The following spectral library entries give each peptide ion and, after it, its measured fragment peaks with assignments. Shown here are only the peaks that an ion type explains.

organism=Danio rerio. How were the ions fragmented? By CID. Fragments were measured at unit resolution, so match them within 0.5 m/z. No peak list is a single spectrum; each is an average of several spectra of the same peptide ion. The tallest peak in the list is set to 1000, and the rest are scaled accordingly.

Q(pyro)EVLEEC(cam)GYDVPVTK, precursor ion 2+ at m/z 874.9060
	productMz 444.40 i 1000 id y4
	productMz 1305.60 i 909 id b11
	productMz 1306.60 i 713 id b11 13C
	productMz 445.20 i 266 id y4 13C
	productMz 658.40 i 155 id y6
	productMz 1091.40 i 135 id b9
	productMz 1206.40 i 115 id b10
	productMz 1092.40 i 113 id b9 13C
	productMz 543.40 i 77 id y5
	productMz 705.40 i 75 id y12^2+
	productMz 1167.60 i 71 id y10
	productMz 453.20 i 62 id b4
	productMz 866.00 i 62 id precursor-H2O^2+
	productMz 1296.60 i 59 id y11
	productMz 1038.60 i 51 id y9
	productMz 821.40 i 43 id y7
	productMz 659.40 i 42 id y6 13C
	productMz 711.40 i 33 id b6
	productMz 1297.60 i 30 id y11 13C
	productMz 1501.60 i 28 id b13
	productMz 1207.60 i 28 id b10 13C
	productMz 340.00 i 26 id b3
	productMz 1502.60 i 25 id b13 13C
	productMz 1168.40 i 24 id y10 13C
	productMz 928.40 i 23 id b8
	productMz 248.00 i 23 id y2
	productMz 454.20 i 22 id b4 13C
	productMz 861.40 i 20 id y8-NH3
	productMz 1073.40 i 19 id b9-H2O
	productMz 544.40 i 19 id y5 13C
Estimated confidence: high